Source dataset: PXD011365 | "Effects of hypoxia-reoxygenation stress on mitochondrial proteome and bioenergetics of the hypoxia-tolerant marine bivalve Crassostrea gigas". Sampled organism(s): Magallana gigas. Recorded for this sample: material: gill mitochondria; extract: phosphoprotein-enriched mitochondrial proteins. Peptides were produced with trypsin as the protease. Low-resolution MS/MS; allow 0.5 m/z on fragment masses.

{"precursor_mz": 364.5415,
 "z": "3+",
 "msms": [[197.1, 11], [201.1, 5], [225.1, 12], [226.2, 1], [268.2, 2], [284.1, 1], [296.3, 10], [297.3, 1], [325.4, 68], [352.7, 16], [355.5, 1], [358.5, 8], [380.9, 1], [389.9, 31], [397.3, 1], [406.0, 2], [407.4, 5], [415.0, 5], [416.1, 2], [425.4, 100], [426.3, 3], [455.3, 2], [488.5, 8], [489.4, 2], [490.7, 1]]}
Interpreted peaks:
325.4,y_6^2
389.9,y_7^2
425.4,y_8^2
225.1,b_2-18
Peptide: EIAEGFLGKK, fairly high, 90%
Modified residues: none; Error: +0.4 ppm; Explained intensity: 70%; Observed mass: 1090.603 Da